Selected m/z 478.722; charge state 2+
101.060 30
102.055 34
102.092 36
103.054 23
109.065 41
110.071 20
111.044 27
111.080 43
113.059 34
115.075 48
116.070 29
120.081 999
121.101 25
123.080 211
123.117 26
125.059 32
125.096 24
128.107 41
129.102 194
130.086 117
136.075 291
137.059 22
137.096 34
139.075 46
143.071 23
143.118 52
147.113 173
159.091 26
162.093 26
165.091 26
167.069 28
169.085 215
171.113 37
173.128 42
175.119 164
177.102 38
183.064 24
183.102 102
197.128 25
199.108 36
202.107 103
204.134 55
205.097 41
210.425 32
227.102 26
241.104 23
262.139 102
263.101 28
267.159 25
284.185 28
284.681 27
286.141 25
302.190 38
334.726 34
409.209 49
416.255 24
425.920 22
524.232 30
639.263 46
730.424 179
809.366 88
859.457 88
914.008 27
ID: FGIDDFDK
Posterior probability: 99%
Explained intensity: 41%
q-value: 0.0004
From protein: Metacaspase III c (MCA-IIIc, B7G6D3)
Residues: 300-307
Stretches of unproven order: none
Fragment annotation: 120.081 is F immonium; 129.102 is y1-H2O; 130.086 is y1-NH3; 147.113 is y1; 177.102 is a2; 205.097 is b2; 262.139 is y2; 286.141 is GID internal; 409.209 is y3; 524.232 is y4; 639.263 is y5; 809.366 is y7

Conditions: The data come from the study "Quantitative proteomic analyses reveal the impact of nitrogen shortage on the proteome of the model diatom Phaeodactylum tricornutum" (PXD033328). The sample was obtained from Phaeodactylum tricornutum. Recorded for this sample: strain: Pt1 CCMP2561; material: cells; time: 7 days. Protein digestion was performed with trypsin. Spectra from Q Exactive HF, fragmentation method HCD.